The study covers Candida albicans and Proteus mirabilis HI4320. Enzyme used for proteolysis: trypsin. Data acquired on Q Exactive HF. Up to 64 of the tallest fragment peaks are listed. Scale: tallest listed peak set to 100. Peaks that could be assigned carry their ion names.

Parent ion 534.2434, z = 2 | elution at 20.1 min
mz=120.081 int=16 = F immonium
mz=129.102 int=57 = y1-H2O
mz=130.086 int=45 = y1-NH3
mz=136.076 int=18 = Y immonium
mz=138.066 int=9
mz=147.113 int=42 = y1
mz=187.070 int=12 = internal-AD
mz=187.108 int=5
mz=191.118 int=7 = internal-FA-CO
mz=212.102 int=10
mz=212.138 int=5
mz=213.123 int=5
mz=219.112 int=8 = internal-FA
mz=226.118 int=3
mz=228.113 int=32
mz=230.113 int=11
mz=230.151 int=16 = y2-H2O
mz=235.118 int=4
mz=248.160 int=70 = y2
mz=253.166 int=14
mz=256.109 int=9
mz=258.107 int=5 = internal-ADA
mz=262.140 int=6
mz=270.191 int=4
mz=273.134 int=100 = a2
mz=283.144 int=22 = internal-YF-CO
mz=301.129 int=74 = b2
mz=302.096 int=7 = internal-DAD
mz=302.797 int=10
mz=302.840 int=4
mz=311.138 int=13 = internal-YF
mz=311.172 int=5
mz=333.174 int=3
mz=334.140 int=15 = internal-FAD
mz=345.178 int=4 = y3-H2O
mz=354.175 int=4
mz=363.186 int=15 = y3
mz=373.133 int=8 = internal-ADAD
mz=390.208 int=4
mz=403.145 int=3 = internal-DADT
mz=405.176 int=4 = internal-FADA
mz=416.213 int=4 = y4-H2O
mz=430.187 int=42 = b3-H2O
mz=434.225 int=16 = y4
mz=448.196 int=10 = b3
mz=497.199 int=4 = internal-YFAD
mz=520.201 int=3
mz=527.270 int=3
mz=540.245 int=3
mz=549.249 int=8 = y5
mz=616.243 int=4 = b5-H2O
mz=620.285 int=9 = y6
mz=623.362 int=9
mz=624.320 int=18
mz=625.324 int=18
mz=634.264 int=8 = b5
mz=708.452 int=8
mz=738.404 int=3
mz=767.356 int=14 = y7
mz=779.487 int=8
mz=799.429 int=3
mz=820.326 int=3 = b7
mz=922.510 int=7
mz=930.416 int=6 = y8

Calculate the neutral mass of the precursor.
1066.472 Da, found by subtracting 1.00728 from the m/z and multiplying the difference by 2.

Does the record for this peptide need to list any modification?
None.

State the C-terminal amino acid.
Lysine, symbol K.

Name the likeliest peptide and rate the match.
HYFADADTK
Assignment confidence: 99%
Likely co-fragmented peptide: LRPGAQLADK (2+), giving 262.14: y2; 270.19: b2; 333.17: y3; 623.36: b6; 799.43: y8; 922.51: b9